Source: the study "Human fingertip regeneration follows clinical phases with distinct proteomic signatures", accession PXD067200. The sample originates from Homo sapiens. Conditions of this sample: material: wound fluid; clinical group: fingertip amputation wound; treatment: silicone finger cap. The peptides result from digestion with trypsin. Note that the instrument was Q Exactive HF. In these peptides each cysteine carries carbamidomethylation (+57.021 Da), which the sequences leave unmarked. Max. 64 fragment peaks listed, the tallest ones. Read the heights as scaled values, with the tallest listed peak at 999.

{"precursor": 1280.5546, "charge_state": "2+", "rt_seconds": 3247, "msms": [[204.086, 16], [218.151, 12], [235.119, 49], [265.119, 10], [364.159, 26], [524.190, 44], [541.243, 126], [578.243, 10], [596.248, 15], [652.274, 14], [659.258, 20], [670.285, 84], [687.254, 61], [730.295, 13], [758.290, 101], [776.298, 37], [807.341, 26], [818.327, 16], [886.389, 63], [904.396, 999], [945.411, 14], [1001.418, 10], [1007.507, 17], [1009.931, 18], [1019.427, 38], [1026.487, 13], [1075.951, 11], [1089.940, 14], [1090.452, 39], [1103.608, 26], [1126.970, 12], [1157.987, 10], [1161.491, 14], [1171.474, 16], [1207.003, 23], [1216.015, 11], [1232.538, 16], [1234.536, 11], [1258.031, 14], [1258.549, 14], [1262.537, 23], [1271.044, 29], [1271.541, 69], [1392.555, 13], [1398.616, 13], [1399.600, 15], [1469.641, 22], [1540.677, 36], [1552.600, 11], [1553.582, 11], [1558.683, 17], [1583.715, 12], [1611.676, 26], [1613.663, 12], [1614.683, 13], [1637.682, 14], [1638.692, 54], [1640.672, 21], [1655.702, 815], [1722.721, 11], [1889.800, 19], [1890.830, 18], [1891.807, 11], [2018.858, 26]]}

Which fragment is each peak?
  218.15 y2
  541.24 y4
  670.29 y5
  807.34 y6
  904.40 y7
  1019.43 y8
  1090.45 y9
  1161.49 y10
  1232.54 y11
  1392.56 y12
  1552.60 y13
  1722.72 y14
  265.12 b2
  596.25 b5
  1399.60 b11
  1890.83 b16
  652.27 y5-H2O
  886.39 y7-H2O
  1001.42 y8-H2O
  578.24 b5-H2O
  1638.69 b14-H2O
  1271.54 parent-H2O 2+
  235.12 PH internal
  364.16 PHE internal
  524.19 PHEC internal
  687.25 PHECY internal
  758.29 PHECYA internal

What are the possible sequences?
TYETTLEK(me3)CCAAADPHECYAK
Conf.: probable, 90%

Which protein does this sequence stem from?
Albumin (ALB, P02768), residues 376 to 396.